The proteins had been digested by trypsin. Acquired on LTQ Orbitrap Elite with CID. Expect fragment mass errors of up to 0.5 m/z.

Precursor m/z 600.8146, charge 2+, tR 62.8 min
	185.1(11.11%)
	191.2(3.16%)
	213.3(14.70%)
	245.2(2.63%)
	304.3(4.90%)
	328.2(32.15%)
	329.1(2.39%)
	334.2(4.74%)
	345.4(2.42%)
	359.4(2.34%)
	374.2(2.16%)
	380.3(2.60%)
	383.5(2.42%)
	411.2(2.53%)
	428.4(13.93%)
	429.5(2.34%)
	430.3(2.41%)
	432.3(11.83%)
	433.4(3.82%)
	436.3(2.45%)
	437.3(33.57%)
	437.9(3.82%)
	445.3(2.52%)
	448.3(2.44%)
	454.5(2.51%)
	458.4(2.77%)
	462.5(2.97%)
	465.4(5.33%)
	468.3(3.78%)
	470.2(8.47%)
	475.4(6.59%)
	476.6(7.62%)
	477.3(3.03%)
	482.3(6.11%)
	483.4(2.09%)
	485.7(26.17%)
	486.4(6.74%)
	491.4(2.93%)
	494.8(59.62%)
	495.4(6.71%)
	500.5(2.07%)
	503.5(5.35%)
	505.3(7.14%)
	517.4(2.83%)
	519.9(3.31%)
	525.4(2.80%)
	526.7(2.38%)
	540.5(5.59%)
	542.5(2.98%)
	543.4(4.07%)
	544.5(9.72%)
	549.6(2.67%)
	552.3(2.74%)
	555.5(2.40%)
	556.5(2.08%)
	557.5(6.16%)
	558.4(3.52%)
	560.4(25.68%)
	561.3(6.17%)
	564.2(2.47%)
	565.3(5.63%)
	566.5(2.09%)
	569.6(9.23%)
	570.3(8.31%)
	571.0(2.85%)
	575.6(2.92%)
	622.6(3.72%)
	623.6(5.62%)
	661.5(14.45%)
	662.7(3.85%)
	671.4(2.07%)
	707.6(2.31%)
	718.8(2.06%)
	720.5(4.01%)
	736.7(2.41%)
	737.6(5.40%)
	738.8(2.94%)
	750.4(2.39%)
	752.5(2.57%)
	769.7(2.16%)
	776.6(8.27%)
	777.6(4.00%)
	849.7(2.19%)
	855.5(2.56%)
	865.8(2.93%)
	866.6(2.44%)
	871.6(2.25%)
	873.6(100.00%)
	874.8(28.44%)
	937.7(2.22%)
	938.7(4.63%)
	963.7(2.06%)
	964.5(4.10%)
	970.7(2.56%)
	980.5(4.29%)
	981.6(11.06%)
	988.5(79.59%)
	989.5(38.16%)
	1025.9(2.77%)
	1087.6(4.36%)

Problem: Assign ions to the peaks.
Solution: y3 +LGR 345.4, y4 +S 432.3, y5 +A 503.5, y6 +G 560.4, y7 +T 661.5, y8 +D 776.6, y9 +P 873.6, y9²⁺ 437.3, y10 +D 988.5, y10²⁺ 494.8, y11 +V 1087.6, y11²⁺ 544.5, b2 +IV 213.3, b3 +D 328.2, y6-H2O 542.5, y6-NH3 543.4, y9-H2O 855.5, y9-H2O²⁺ 428.4, y4+i 433.4, y6+i 561.3, y7+i 662.7, y8+i 777.6, y9+i 874.8, y10+i 989.5

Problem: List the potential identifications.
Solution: IVDPDTGASLGR (prob. 99%)

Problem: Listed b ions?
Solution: b2 and b3.

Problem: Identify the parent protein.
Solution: 4-coumarate--CoA ligase (LOC123169286, A0A3B6TYA2, Triticum aestivum), residues 381 to 392 (other genes whose proteins hold it: 6).